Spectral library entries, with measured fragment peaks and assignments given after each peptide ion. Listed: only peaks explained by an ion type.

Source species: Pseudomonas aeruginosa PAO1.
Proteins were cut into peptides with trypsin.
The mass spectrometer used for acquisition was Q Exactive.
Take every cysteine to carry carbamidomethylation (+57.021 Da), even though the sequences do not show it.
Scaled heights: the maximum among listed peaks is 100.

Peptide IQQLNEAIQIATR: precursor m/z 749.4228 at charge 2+
(1015.551 100) [y9]
(1256.698 93) [y11]
(242.150 72) [b2]
(1128.643 54) [y10]
(370.208 51) [b3]
(772.469 46) [y7]
(347.203 34) [y3]
(588.346 34) [y5]
(901.513 30) [y8]
(701.432 29) [y6]
(683.879 23) [y12-H2O++]
(225.123 23) [b2-NH3]
(175.119 22) [y1]
(1239.664 22) [y11-NH3]
(619.844 21) [y11-H2O++]
(460.284 14) [y4]
(214.155 14) [a2]
(276.166 13) [y2]
(257.125 13) [int. QQ]
(353.181 7) [b3-NH3]
(483.292 6) [b4]
(216.098 5) [int. NE-CO]
(244.093 5) [int. NE]
How sure: very strong

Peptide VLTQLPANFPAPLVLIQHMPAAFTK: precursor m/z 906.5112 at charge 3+
(1082.094 100) [y20++]
(1733.973 98) [y16]
(230.113 60) [int. TQ]
(634.353 56) [y6]
(867.489 55) [y16++]
(1565.879 54) [y14]
(283.139 52) [int. PAN]
(213.159 48) [b2]
(442.263 45) [b4]
(343.197 43) [int. LTQ]
(555.352 42) [b5]
(430.209 33) [int. PANF]
(1256.677 32) [y11]
(902.453 28) [y8]
(424.254 28) [b4-H2O]
(783.450 27) [y14++]
(765.398 25) [y7]
(1143.597 25) [y10]
(214.155 22) [int. QL-CO]
(456.282 20) [int. LTQL]
(1030.510 19) [y9]
(527.352 17) [a5]
(325.187 16) [int. LTQ-H2O]
(1138.631 10) [y21++]
(598.293 10) [int. PANFPA]
(538.325 10) [b5-NH3]
(1636.918 9) [y15]
(242.149 9) [int. QL]
(296.197 9) [b3-H2O]
(395.225 9) [y3]
(212.101 9) [int. TQ-H2O]
(1355.741 9) [y12]
(537.344 8) [b5-H2O]
(527.261 7) [int. PANFP]
How sure: very strong

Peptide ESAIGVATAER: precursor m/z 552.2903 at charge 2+
(703.375 100) [y7]
(86.097 54) [immonium L/I]
(547.285 36) [y5]
(288.120 23) [b3]
(270.109 21) [b3-H2O]
(175.119 17) [y1]
(816.460 14) [y8]
(646.351 13) [y6]
(199.072 12) [b2-H2O]
(440.214 11) [b5-H2O]
(476.248 11) [y4]
(887.492 8) [y9]
(217.083 6) [b2]
(383.194 5) [b4-H2O]
(375.198 5) [y3]
(84.045 3) [immonium E-H2O]
(102.056 3) [a1]
(189.087 2) [a2]
(171.113 2) [int. IG]
How sure: very strong